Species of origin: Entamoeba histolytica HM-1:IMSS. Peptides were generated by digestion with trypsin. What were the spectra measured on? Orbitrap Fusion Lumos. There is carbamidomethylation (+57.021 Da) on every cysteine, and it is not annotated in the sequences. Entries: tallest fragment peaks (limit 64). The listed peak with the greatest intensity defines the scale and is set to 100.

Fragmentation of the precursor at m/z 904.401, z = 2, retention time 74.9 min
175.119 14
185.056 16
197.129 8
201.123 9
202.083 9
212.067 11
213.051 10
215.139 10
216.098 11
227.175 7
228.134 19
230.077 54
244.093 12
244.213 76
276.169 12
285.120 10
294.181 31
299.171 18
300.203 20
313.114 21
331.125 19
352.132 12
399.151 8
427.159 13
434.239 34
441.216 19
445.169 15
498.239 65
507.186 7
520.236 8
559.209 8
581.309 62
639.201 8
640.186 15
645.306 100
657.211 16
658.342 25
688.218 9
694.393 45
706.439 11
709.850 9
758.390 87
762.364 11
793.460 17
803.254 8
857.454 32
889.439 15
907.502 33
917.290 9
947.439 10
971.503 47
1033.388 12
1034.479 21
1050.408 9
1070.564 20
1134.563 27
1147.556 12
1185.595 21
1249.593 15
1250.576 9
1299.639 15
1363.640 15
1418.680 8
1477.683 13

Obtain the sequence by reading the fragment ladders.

Given a precursor m/z of 904.401 and a charge of 2+, the neutral mass equals 1806.787 Da.

Take water plus a proton (19.018) as the start and read the y series from the C-terminus:
y2 294.181: +275.163 = possibly F + K
y3 441.216: +147.035 = M(+15.99)
y4 498.239: +57.023 = G
y5 645.306: +147.067 = F
y6 758.390: +113.084 = L/I
y7 857.454: +99.064 = V
y8 971.503: +114.049 = N
y9 1134.563: +163.060 = Y
y10 1249.593: +115.030 = D
y11 1363.640: +114.047 = N
y12 1477.683: +114.043 = N
Going from the last y ion to the whole peptide (MH+): 330.11 = a gap (residues unknown)

Starting from a proton (1.007), the b series reads from the N-terminus:
b2 230.077: +229.070 = possibly D + N
b3 331.125: +101.048 = T
b4 445.169: +114.044 = N
b5 559.209: +114.040 = N
b 1050.408: +491.199 = a gap (residues unknown)

These singly charged ions give only part of the sequence: [229.070 Da]TNNDYNVLFGM(ox)[275.163 Da]. Read L as L or I.

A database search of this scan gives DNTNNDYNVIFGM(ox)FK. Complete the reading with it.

DN accounts for the 229.070 gap (calc. 229.070).
FK accounts for the 275.163 gap (calc. 275.163).
Peptide mass: 1806.788 Da (calculated).

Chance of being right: 99%
Peak assignments:
202.08 → a2
212.07 → b2-H2O
213.05 → b2-NH3
216.10 → int NT
230.08 → b2
276.17 → y2-H2O
294.18 → y2
313.11 → b3-H2O
331.13 → b3
352.13 → int FGM(ox)
427.16 → b4-H2O
434.24 → y4-CH4SO
441.22 → y3
445.17 → b4
498.24 → y4
507.19 → int NNDY
559.21 → b5
581.31 → y5-CH4SO
645.31 → y5
657.21 → b6-NH3
694.39 → y6-CH4SO
758.39 → y6
793.46 → y7-CH4SO
857.45 → y7
907.50 → y8-CH4SO
971.50 → y8
1033.39 → b9-NH3
1050.41 → b9
1070.56 → y9-CH4SO
1134.56 → y9
1185.60 → y10-CH4SO
1249.59 → y10
1299.64 → y11-CH4SO
1363.64 → y11
1477.68 → y12